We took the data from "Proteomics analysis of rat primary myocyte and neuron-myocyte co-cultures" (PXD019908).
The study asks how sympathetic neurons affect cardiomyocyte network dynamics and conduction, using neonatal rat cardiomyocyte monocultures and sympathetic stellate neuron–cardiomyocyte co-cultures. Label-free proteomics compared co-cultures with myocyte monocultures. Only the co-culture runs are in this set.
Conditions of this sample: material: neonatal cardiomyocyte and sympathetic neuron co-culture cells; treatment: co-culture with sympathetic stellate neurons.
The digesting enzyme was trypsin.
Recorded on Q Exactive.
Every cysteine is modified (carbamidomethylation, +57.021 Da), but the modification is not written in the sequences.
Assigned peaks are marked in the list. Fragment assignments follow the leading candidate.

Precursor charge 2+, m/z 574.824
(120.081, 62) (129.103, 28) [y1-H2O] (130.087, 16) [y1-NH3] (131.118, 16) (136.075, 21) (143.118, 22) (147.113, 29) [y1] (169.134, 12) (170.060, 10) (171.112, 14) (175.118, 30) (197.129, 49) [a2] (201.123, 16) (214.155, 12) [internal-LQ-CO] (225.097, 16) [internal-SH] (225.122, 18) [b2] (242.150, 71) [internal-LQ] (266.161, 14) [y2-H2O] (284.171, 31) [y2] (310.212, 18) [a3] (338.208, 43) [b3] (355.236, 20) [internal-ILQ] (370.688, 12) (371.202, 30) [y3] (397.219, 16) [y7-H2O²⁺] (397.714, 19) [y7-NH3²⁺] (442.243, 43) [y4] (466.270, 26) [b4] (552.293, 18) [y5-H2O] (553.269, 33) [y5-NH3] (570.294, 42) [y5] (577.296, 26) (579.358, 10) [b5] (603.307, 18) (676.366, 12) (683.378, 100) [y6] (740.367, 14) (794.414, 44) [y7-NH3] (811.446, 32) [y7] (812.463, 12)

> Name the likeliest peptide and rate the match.
[-17.0265]-QILQLQASHK
How sure: secure, 99%
Next best: none close

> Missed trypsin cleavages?
No.